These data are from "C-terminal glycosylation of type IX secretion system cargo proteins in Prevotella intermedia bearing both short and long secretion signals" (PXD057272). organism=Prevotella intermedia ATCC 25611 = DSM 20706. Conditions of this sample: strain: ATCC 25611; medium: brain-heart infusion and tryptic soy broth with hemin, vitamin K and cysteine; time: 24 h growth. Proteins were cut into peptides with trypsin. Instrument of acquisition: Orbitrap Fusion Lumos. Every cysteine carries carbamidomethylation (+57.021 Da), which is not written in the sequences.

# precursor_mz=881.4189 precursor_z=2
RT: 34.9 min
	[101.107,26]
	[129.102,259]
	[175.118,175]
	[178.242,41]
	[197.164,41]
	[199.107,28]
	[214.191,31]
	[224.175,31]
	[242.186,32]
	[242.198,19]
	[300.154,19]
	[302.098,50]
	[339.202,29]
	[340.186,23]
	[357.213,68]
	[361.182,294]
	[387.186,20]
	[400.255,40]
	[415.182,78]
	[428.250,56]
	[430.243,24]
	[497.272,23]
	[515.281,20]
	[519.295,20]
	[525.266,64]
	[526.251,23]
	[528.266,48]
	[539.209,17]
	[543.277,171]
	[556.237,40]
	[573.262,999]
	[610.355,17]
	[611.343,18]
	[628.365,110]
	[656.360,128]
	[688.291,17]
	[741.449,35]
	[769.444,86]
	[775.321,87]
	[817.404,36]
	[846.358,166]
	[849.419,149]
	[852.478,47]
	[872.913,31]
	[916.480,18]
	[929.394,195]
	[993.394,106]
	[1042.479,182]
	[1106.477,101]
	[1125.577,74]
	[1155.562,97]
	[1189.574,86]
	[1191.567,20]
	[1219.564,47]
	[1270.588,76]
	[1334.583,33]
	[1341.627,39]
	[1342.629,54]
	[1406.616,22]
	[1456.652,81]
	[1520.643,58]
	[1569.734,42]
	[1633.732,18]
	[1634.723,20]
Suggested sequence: KLDADILM(ox)ASDPDADR, probability 0.99
Modifications: oxidation on M8 | Formula: C72H120N20O29S | Calculated monoisotopic mass: 1760.8251 Da | Cleavages seen: 13 of 15 | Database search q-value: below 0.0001 | Measured neutral mass: 1760.823 Da | Residues whose order the peaks leave open: P12-D13, A14-D15
What each peak is:
a1	101.107
y1	175.118
a2	214.191
b2-H2O	224.175
b2	242.186
LDA internal	300.154
DAD internal	302.098
b3-H2O	339.202
b3-NH3	340.186
b3	357.213
y3	361.182
a4	400.255
LDAD internal	415.182
b4	428.250
a5	515.281
b5-H2O	525.266
b5-NH3	526.251
b5	543.277
y5-NH3	556.237
y5	573.262
a6	628.365
b6	656.360
y6	688.291
a7	741.449
b7	769.444
y7	775.321
y8	846.358
p-CH4SO 2+	849.419
b8-CH4SO	852.478
p-NH3 2+	872.913
b8	916.480
y9-CH4SO	929.394
y9	993.394
y10-CH4SO	1042.479
y10	1106.477
b11-CH4SO	1125.577
y11-CH4SO	1155.562
b11	1189.574
y11	1219.564
y12-CH4SO	1270.588
y12	1334.583
y13-CH4SO	1341.627
y13-CH4SO M+1	1342.629
y14-CH4SO	1456.652
y14	1520.643
y15-CH4SO	1569.734
y15	1633.732
y15 M+1	1634.723